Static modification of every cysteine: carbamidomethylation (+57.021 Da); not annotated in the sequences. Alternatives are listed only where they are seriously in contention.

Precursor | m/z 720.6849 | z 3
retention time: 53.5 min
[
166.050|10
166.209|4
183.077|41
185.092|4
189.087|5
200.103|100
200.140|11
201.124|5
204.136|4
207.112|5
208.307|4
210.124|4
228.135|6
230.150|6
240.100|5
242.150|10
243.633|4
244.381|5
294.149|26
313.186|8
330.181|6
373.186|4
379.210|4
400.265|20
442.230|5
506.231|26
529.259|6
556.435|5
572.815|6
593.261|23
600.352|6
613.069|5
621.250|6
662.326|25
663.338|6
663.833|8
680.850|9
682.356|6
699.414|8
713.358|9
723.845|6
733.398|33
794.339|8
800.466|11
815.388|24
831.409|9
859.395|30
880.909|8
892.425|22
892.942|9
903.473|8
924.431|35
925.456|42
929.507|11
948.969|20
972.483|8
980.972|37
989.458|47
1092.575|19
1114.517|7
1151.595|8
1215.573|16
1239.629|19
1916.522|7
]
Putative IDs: {"AQISMTTTSHLPVAESPDM(+15.99)K": "secure"}
Modified residues: oxidation on M19; Formula: C90H150N24O33S2; Share of listed intensity explained: 52%; Species: Homo sapiens; Measured neutral mass: 2159.033 Da; Residues the ladder does not order: A1-Q2, S9-L11, V13-E15, P17-D18, M19-K20
Assignments:
- b2-NH3, 183.077
- int(SP), 185.092
- int(TS), 189.087
- b2, 200.103
- int(IS), 201.124
- y2-CH4SO, 230.150
- int(QI), 242.150
- y2, 294.149
- b3, 313.186
- y4-CH4SO, 442.230
- y4, 506.231
- y5-CH4SO, 529.259
- y5, 593.261
- y12^2+, 663.833
- y15^2+, 815.388
- y16^2+, 880.909
- y8, 892.425
- y17^2+, 924.431
- y18-CH4SO^2+, 948.969
- y18^2+, 980.972
- y9, 989.458

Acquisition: Sample species: Homo sapiens. The digesting enzyme was trypsin. Fragmentation by HCD.